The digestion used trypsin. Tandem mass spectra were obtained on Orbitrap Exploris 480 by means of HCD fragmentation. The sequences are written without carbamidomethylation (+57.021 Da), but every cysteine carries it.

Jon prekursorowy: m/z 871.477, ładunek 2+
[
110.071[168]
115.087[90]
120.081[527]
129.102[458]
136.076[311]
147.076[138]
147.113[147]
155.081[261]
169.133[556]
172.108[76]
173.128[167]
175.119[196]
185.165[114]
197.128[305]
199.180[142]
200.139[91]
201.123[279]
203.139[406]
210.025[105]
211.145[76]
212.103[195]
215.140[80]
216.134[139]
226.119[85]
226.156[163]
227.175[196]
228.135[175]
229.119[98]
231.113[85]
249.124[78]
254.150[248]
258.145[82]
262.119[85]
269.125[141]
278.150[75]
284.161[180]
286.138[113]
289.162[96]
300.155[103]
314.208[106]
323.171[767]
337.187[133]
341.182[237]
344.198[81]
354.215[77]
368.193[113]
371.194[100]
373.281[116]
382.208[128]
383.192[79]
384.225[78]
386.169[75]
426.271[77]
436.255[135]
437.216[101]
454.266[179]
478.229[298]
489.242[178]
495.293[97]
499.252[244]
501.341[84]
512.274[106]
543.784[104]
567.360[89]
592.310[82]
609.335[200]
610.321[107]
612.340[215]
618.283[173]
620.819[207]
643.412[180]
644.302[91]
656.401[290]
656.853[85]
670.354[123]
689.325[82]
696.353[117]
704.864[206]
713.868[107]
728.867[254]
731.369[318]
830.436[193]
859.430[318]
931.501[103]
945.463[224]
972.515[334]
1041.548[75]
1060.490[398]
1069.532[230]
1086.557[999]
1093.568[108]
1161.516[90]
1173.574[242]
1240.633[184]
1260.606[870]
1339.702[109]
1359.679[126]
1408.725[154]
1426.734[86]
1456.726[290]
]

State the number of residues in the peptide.
Residue count: 17.

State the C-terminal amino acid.
That is alanine (A).

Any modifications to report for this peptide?
No modifications to list.

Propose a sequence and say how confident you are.
1. SKFDPNGILNPGVSLLA: secure

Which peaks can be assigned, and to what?
203.139 is y2 +LA, 656.401 is y7, 216.134 is b2 +SK, 478.229 is b4 +FD, 689.325 is b6 +PN, 859.430 is b8 +GI, 972.515 is b9 +L, 1086.557 is b10 +N, 543.784 is b10(2+), 592.310 is b11(2+) +P, 1240.633 is b12 +G, 620.819 is b12(2+), 1339.702 is b13 +V, 670.354 is b13(2+), 1426.734 is b14 +S, 713.868 is b14(2+), 1069.532 is b10-NH3, 1408.725 is b14-H2O, 704.864 is b14-H2O(2+), 254.150 is int PGV, 269.125 is int PNG, 314.208 is int SLL, 341.182 is int PGVS, 368.193 is int NPGV, 382.208 is int PNGI, 454.266 is int PGVSL, 495.293 is int PNGIL, 609.335 is int PNGILN, 120.081 is immonium F

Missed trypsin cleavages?
1, C-terminal to K2.

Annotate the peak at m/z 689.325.
The ion at m/z 689.325 is b6, corresponding to the first 6 residues (SKFDPN), charge 1+.

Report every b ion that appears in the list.
b2, b4, b6, b8, b9, b10, b11, b12, b13 and b14.

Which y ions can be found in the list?
y2 and y7.